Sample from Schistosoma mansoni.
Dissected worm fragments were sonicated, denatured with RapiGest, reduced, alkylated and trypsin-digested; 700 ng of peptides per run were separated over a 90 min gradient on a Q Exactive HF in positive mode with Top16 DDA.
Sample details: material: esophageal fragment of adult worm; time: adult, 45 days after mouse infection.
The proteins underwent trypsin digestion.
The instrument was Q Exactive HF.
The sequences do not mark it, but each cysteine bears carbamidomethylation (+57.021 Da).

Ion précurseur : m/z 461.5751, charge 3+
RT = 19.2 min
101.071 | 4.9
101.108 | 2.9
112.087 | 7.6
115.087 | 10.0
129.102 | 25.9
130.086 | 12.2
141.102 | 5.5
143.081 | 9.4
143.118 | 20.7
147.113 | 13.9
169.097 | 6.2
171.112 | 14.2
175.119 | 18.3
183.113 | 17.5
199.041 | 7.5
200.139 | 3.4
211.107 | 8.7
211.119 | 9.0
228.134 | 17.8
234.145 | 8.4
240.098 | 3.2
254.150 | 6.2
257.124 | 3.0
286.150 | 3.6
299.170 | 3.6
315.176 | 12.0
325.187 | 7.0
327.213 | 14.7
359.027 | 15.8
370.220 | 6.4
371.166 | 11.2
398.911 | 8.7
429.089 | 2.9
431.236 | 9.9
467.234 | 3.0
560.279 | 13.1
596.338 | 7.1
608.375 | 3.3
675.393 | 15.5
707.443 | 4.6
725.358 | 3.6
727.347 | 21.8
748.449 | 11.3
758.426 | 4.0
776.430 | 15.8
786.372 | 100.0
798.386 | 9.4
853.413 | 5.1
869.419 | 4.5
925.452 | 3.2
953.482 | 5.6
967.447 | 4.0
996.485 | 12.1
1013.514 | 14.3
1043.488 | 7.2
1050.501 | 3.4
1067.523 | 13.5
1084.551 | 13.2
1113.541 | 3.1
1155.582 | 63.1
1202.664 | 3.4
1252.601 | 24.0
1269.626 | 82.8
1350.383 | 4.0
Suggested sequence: INAAARPEEQQR, probability 0.99
PTMs: none; Elemental formula: C56H95N21O20; Precursor error: -2.0 ppm; Bonds covered: 8 of 11; Precursor neutral mass: 1381.703 Da
Assigned peaks: 101.071: immonium Q, 112.087: immonium R-NH3, 115.087: internal AA-CO, 143.081: internal AA, 175.119: y1, 200.139: a2, 211.107: b2-NH3, 228.134: b2, 257.124: internal QQ, 286.150: y2-NH3, 299.170: b3, 370.220: internal AAAR, 431.236: y3, 560.279: y4, 786.372: y6, 925.452: y7-NH3, 996.485: y8-NH3, 1013.514: y8, 1067.523: y9-NH3, 1084.551: y9, 1155.582: y10, 1252.601: y11-NH3, 1269.626: y11